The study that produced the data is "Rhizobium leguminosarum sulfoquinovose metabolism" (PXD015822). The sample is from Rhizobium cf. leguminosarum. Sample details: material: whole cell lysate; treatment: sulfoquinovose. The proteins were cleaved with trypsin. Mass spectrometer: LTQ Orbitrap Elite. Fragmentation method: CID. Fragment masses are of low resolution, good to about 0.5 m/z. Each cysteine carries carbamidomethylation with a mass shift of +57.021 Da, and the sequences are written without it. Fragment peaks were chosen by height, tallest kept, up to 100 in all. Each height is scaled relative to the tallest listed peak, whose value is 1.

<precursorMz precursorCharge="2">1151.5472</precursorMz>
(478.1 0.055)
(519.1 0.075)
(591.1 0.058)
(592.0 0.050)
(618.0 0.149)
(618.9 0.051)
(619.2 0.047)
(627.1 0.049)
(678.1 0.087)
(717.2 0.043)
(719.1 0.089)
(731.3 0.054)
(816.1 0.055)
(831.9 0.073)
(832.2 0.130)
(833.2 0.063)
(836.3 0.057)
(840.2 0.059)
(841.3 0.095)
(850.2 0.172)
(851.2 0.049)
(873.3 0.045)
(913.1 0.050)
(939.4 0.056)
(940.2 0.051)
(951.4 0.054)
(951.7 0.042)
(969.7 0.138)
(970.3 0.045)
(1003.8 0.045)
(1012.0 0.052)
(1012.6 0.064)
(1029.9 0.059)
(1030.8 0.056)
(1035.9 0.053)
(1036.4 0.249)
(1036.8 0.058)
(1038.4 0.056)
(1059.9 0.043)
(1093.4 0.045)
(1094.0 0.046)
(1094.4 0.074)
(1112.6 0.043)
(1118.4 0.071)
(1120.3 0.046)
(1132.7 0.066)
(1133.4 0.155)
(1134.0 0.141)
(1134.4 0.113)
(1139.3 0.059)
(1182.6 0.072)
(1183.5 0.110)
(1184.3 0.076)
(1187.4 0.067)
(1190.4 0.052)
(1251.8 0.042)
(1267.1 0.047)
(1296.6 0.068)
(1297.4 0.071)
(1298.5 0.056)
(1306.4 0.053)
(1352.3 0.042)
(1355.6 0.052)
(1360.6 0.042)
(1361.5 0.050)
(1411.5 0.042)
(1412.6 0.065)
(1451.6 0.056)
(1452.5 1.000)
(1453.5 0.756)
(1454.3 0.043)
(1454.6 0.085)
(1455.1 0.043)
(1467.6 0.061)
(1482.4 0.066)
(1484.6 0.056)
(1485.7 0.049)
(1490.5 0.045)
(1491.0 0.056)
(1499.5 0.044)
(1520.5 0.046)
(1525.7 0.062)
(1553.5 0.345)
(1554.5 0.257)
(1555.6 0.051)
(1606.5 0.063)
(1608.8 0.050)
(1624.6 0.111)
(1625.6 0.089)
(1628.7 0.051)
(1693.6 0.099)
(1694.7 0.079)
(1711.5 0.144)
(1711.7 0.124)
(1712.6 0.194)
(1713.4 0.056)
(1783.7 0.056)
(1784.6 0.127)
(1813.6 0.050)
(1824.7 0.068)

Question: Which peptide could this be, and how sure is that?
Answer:
  DYQALSATPDQFEAFVADVSK (confidence 99%)

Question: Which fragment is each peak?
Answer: y5 (519.1); y6 (618.0); y8 (836.3); y13 (1452.5); y14 (1553.5); y15 (1624.6); y16 (1711.5); y17 (1824.7); b4 (478.1); b5 (591.1); b6 (678.1); b8 (850.2); b11 (1190.4); b16 (1783.7); y10-18 (1094.4); y16-18 (1693.6); b7-18 (731.3); b8-18 (832.2); b14-17 (1520.5); y6+i (618.9); b8+i (851.2); y13+i (1453.5); y14+i (1554.5); y15+i (1625.6); y16-18+i (1694.7)

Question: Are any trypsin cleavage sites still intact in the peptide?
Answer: The peptide contains none.

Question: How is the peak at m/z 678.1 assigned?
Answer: Ion b6 is the peak at m/z 678.1: the first 6 residues (DYQALS), charge 1+.

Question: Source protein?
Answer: Alpha/beta fold hydrolase (GR204_32615, A0A6P0BIC5, Rhizobium leguminosarum), residues 169 to 189 (shared; other genes: 1).